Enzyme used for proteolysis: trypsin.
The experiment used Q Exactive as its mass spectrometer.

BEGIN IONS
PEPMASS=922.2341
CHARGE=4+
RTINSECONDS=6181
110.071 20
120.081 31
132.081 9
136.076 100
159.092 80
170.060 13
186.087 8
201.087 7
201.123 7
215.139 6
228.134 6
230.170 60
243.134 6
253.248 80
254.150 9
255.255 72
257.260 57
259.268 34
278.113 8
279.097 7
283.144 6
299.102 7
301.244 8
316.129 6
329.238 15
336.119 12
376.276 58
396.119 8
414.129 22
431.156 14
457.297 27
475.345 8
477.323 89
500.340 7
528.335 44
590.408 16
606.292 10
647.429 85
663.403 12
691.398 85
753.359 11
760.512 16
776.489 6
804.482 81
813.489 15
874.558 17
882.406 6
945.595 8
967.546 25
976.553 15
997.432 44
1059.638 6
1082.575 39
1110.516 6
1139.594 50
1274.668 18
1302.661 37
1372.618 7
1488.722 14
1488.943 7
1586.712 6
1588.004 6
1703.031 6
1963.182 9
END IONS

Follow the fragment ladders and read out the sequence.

Precursor (4+) at m/z 922.2341: neutral mass 3684.907 Da.

In the y series, reading runs from the C-terminus and begins at water plus a proton (19.018):
y1 376.276: +357.258 = K(+229.16)
y2 477.323: +101.047 = T
y3 590.408: +113.085 = L/I
y4 647.429: +57.021 = G
y5 760.512: +113.083 = L/I
y6 874.558: +114.046 = N
y7 945.595: +71.037 = A
y8 1059.638: +114.043 = N
Mass difference, last y ion to MH+: 2626.28 = a gap of unknown composition

b fragments, read from the N-terminus, starting with one proton (1.007):
b1 329.238: +328.231 = V with the terminal +229.16
b2 457.297: +128.059 = Q
b3 528.335: +71.038 = A
b4 691.398: +163.063 = Y
b5 804.482: +113.084 = L/I
b6 967.546: +163.064 = Y
b7 1082.575: +115.029 = D
b8 1139.594: +57.019 = G
b9 1302.661: +163.067 = Y

Joining the ladders at b 1302.661 and y 1059.638: 1324.62 = a gap of unknown composition

Reading, N- to C-terminus: (tmt)-VQAYLYDGY<1324.62>NANLGLTK(tmt) (unresolved stretches are given as masses). Read L as L or I.

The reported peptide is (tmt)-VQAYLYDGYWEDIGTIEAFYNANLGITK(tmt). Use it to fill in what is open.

The gap of 1324.62 is WEDIGTIEAFY, calculated 1324.598.
The whole peptide comes to 3684.876 Da, against 3684.907 measured.

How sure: 90%
Fragment annotation:
m/z 120.081: immonium F
m/z 136.076: immonium Y
m/z 159.092: immonium W
m/z 186.087: int NA
m/z 201.087: int EA
m/z 215.139: int TI
m/z 228.134: int NL
m/z 230.170: cleaved tag
m/z 243.134: int IE
m/z 278.113: int YN
m/z 279.097: int YD
m/z 301.244: a1
m/z 316.129: int WE
m/z 329.238: b1
m/z 336.119: int YDG
m/z 376.276: y1
m/z 431.156: int WED
m/z 457.297: b2
m/z 477.323: y2
m/z 500.340: a3
m/z 528.335: b3
m/z 590.408: y3
m/z 647.429: y4
m/z 663.403: a4
m/z 691.398: b4
m/z 760.512: y5
m/z 776.489: a5
m/z 804.482: b5
m/z 874.558: y6
m/z 945.595: y7
m/z 967.546: b6
m/z 1059.638: y8
m/z 1082.575: b7
m/z 1139.594: b8
m/z 1274.668: a9
m/z 1302.661: b9